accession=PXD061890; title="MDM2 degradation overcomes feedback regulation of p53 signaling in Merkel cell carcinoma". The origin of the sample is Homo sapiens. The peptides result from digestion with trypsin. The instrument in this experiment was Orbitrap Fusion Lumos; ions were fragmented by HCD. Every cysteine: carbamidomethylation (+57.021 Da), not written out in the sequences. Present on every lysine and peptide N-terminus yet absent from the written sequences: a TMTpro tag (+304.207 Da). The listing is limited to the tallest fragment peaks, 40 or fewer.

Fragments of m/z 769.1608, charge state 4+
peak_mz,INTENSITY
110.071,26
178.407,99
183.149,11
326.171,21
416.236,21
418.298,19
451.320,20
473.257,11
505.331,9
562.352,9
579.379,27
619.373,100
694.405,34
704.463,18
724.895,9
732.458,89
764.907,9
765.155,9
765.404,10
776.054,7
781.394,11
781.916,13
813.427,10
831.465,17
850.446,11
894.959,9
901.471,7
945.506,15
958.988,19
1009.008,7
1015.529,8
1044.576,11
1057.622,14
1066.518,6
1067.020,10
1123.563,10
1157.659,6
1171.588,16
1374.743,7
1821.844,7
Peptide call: ISNIPLDSETHNYQIVNHDQK
Confidence: 99%
Molecular formula: C122[13C]14H215N33[15N]4O43 | Precursor error: +0.5 ppm | Explained intensity: 82% | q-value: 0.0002 | Protein: Kelch repeat and BTB domain-containing protein 7 (KBTBD7, Q8WVZ9) | Protein positions: 547-567 | Species: Homo sapiens
Fragment assignments: y1 = 451.320 | y2 = 579.379 | y3 = 694.405 | y4 = 831.465 | y4 2+ = 416.236 | y5 = 945.506 | y5 2+ = 473.257 | y6 = 1044.576 | y7 = 1157.659 | y9 2+ = 724.895 | y10 2+ = 781.916 | y11 2+ = 850.446 | y14 2+ = 1009.008 | y15 2+ = 1066.518 | y17 2+ = 1171.588 | y17 3+ = 781.394 | b1 = 418.298 | b2 = 505.331 | b3 = 619.373 | b4 = 732.458 | b7 = 1057.622 | b10 = 1374.743 | b12 2+ = 813.427 | b13 2+ = 894.959 | b14 2+ = 958.988 | b15 2+ = 1015.529 | y2-NH3 = 562.352 | a4 = 704.463 | precursor-NH3 4+ = 764.907 | internal PLD = 326.171 | imm H = 110.071 | precursor-NH3 4+ isotope = 765.155 | precursor-NH3 4+ 2nd isotope = 765.404 | y15 2+ isotope = 1067.020